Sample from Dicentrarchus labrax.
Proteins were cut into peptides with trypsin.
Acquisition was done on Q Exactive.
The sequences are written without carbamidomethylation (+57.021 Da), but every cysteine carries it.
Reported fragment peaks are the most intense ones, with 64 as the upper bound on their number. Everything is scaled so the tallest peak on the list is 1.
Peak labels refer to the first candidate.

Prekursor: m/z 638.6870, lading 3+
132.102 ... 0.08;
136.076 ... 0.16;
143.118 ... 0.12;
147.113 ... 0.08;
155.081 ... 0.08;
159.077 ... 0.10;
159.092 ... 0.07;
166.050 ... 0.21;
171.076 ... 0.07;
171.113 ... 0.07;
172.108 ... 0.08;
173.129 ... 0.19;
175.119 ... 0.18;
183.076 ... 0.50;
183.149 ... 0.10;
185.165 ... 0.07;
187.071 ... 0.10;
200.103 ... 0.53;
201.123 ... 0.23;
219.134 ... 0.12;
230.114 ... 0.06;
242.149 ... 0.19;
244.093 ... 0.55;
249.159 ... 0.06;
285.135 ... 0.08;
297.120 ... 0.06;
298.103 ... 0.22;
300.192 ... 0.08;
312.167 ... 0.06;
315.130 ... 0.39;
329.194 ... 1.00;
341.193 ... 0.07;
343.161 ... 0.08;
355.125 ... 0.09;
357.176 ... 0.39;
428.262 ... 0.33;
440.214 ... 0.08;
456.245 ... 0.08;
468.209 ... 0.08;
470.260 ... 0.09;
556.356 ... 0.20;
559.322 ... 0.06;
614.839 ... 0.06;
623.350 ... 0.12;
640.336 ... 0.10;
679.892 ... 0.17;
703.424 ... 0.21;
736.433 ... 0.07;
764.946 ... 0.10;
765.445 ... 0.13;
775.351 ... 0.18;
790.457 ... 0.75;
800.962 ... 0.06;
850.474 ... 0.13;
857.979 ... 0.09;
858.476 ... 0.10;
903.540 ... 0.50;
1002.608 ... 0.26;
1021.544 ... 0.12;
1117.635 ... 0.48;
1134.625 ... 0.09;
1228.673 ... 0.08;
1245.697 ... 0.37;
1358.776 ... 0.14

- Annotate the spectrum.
  y3	329.194
y7	790.457
QD internal	244.093
b2	200.103
b2-NH3	183.076
y8	903.540
y10	1117.635
b3	315.130
LQD internal	357.176
y11	1245.697
y4	428.262
y9	1002.608
IS internal	201.123
b3-NH3	298.103
y6	703.424
y5	556.356
IS-CO internal	173.129
LQ internal	242.149
y1	175.119
y12^2+	679.892
y12	1358.776
y14^2+ iso1	765.445
GL-CO internal	143.118
y11^2+	623.350
y16^2+ iso1	858.476
DA-CO internal	159.077
DA internal	187.071
y14^2+	764.946
LLQD internal	470.260
y16^2+	857.979
VIS internal	300.192
LQDV internal	456.245
PG internal	155.081
y11-NH3	1228.673
a2	172.108
QDV internal	343.161
GL internal	171.113
y13^2+	736.433
y3-NH3	312.167
b3-H2O	297.120
y11-NH3^2+	614.839
y10^2+	559.322

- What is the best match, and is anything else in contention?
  {"AQDAGLLQDVISFKVPGR": 0.99}

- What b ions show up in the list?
  b2 and b3.